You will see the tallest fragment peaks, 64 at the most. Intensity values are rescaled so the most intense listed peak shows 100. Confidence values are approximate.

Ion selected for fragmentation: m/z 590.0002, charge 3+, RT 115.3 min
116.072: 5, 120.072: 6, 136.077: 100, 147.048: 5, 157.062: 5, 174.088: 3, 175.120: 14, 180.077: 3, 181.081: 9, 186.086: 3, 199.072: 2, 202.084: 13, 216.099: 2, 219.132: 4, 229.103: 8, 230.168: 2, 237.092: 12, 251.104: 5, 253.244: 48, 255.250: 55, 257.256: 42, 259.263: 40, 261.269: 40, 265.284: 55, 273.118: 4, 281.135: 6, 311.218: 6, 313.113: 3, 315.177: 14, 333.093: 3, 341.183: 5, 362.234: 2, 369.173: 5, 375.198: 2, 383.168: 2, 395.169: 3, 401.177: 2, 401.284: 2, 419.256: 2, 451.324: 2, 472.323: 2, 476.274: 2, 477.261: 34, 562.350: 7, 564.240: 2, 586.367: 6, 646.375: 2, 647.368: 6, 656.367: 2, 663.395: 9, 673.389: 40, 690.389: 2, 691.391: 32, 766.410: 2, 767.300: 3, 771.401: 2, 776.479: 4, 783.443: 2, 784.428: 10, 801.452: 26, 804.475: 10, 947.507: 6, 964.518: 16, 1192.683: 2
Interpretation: [TMTpro]-GDLTLYQSNAILR (confidence 85%); [TMTpro]-GDITLYQSNAILR (confidence 15%)
Leucine and isoleucine cannot be told apart here.
Modifications: a TMTpro tag on the N-terminus; Calculated monoisotopic mass: 1766.9851 Da; Intensity explained: 43%; Bonds covered: 10 of 12; Measured neutral mass: 1766.979 Da; Order not shown by the fragments: L3-T4
Fragment matches for the first candidate: 175.120 (y1); 401.284 (y3); 472.323 (y4); 586.367 (y5); 673.389 (y6); 801.452 (y7); 964.518 (y8); 646.375 (y11^2); 362.234 (b1); 477.261 (b2); 691.391 (b4); 804.475 (b5); 656.367 (y6-NH3); 783.443 (y7-H2O); 784.428 (y7-NH3); 562.350 (a3); 663.395 (a4); 776.479 (a5); 186.086 (internal NA); 216.099 (internal QS); 273.118 (internal SNA); 401.177 (internal QSNA); 136.077 (imm Y)

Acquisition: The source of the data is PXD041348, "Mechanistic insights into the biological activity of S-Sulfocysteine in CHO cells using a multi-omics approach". The sample originates from Cricetulus griseus. Recorded for this sample: run type: fraction series; strain: CHO-K1 GS; material: cells; extract: tryptic peptides, high pH reversed-phase fraction; fraction: fraction 3. The protease here was trypsin. Source instrument: timsTOF Pro.